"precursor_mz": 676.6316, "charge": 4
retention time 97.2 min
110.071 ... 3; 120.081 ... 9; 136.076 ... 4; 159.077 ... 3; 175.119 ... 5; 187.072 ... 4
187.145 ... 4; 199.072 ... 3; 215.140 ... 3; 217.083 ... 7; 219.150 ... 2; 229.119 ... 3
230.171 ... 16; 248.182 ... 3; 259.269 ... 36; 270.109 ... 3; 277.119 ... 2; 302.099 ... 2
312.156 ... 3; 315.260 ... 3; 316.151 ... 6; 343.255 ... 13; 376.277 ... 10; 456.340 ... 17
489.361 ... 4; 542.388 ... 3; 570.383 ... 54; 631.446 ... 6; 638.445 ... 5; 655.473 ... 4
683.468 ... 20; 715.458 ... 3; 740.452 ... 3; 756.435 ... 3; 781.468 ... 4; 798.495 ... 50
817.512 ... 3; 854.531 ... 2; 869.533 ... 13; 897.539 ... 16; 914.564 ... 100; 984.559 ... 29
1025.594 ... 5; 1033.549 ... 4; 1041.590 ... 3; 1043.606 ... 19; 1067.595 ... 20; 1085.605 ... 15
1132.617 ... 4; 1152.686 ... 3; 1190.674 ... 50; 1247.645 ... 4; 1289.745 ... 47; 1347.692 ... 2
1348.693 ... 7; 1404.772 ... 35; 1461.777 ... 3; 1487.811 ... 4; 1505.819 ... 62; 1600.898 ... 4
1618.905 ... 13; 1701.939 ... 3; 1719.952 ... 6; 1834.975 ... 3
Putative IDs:
1. [+229.1629]-LLNIDADTLTDVFEPGEVK[+229.1629]R, probability 0.99
Molecular formula: C115[13C]8H201N27[15N]2O38
Monoisotopic mass: 2702.4896 Da
Mass error: +2.8 ppm
Share of listed intensity explained: 86%
Backbone bonds with an ion: 17 of 19
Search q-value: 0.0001
Protein match: tRNA (guanine-N(7)-)-methyltransferase (trmB, O34522)
Protein positions: 92-111
Order not fixed by the main ion series: G16-E17, V18-K19
Identified fragments: 914.564 [y6], 1505.819 [y11], 570.383 [b3], 1190.674 [y8], 798.495 [b5], 1289.745 [y9], 1404.772 [y10], 984.559 [b7], 1067.595 [b8-18], 683.468 [b4], 1043.606 [y7], 456.340 [b2], 897.539 [y6-17], 230.171 [whole tag], 1085.605 [b8], 869.533 [b6], 1618.905 [y12], 343.255 [b1], 120.081 [F immonium], 217.083 [internal-DT], 631.446 [y3], 316.151 [internal-TDV], 1719.952 [y13], 175.119 [y1], 1025.594 [y7-18], 655.473 [a4], 187.145 [internal-TL-28], 781.468 [b5-17], 1487.811 [y11-18], 187.072 [internal-DA], 1600.898 [y12-18], 315.260 [a1], 229.119 [internal-ID], 1834.975 [y14], 199.072 [internal-DT-18], 542.388 [a3], 817.512 [y5], 159.077 [internal-DA-28], 215.140 [internal-TL], 740.452 [internal-PGEVK[+229.1629]], 1701.939 [y13-18], 277.119 [internal-FE], 302.099 [internal-DAD]

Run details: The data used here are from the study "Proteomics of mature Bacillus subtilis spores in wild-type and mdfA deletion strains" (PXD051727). The biological material was derived from Bacillus subtilis PY79. Enzymatic digestion was performed using trypsin. Instrument = Orbitrap Fusion.